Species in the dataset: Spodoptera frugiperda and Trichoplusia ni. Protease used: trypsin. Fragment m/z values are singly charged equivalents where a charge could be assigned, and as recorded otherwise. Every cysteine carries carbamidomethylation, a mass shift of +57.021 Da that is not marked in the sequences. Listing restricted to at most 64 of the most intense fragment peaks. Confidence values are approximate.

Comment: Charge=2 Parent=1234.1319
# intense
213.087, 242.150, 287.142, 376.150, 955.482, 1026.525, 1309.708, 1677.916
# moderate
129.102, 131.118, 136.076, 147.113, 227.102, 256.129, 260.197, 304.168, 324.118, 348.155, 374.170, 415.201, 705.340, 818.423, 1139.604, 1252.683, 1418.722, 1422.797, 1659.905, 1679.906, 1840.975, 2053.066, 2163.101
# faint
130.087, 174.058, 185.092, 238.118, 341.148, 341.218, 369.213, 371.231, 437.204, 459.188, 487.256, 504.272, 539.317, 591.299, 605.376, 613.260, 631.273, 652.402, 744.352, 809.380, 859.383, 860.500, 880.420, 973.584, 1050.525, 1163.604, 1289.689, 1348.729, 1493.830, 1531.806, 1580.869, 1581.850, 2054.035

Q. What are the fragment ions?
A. y1 +K 147.113; y2 +L 260.197; y4 +DE 504.272; y5 +S 591.299; y6 +N 705.340; y7 +L 818.423; y8 +H 955.482; y9 +A 1026.525; y10 +L 1139.604; y11 +L 1252.683; y12 +G 1309.708; y13 +L 1422.797; y14 +A 1493.830; y15 +S 1580.869; y16 +P 1677.916; y17 +Y 1840.975; y19 +PD 2053.066; b1 +(ac)-M 174.058; b2 +I 287.142; b3 +Q 415.201; y1-H2O 129.102; y1-NH3 130.087; y3-H2O 371.231; y16-H2O 1659.905; y20-H2O 2163.101; internal-PS 185.092; internal-PD 213.087; internal-PSA-H2O 238.118; internal-IQ 242.150; internal-PSA 256.129; internal-QPD 341.148; internal-YPS 348.155; internal-PSAL 369.213; internal-PDY 376.150; internal-PSALGL 539.317; internal-PDYPSA 631.273; Y immonium 136.076

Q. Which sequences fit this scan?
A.
* (ac)-MIQPDYPSALGLLAHLNSDELK 0.99

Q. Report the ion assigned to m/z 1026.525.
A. m/z 1026.525, ion y9, the last 9 residues (AHLNSDELK), charge 1+.

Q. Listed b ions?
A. b1, b2 and b3.

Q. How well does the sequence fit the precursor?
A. Calculation gives m/z 1234.1305, hence an error of +1.1 ppm.

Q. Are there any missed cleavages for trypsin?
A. It has none.